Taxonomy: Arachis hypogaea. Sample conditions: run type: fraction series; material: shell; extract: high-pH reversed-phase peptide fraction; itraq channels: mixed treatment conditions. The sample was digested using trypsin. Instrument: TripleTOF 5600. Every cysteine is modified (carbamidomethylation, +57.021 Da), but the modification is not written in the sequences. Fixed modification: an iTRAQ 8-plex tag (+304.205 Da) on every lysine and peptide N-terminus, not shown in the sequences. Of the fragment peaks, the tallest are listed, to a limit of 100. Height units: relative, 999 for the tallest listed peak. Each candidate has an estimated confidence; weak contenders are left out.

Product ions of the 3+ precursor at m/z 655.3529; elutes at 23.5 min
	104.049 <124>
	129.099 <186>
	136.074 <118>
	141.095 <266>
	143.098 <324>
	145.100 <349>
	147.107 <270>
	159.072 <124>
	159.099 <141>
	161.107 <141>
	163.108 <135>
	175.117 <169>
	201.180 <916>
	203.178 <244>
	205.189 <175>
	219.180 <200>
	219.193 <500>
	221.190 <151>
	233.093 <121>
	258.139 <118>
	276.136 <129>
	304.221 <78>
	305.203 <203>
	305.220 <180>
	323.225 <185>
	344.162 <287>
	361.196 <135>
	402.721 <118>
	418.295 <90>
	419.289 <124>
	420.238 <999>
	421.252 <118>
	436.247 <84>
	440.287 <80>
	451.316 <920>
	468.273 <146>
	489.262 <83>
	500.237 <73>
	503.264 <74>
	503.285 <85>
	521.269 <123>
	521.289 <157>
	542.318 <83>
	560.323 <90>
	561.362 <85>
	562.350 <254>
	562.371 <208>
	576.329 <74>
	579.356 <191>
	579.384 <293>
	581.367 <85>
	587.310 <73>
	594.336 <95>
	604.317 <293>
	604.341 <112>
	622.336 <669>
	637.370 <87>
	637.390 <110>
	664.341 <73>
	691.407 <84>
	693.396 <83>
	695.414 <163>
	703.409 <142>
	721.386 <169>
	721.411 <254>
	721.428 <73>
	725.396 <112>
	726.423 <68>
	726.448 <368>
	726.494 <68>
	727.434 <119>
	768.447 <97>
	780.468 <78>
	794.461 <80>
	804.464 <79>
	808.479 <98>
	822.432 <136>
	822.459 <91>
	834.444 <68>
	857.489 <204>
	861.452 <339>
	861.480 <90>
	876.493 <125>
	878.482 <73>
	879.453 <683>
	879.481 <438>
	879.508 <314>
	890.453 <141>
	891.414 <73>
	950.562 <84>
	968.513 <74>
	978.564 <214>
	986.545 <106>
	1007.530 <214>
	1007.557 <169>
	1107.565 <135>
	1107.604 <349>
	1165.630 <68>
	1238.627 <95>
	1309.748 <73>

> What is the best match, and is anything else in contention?
N(+0.98)TTVTGVEMFQK (0.99)

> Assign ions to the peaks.
420.238 is b1 | 451.316 is y1 | 503.285 is b2-H2O | 521.289 is b2 | 562.350 is y2-NH3 | 579.384 is y2 | 594.336 is a3 | 604.317 is b3-H2O | 622.336 is b3 | 721.411 is b4 | 726.448 is y3 | 794.461 is a5 | 822.459 is b5 | 857.489 is y4 | 861.452 is b6-H2O | 879.481 is b6 | 968.513 is y5-H2O | 986.545 is y5 | 1107.565 is b8 | 1238.627 is b9

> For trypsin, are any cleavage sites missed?
None.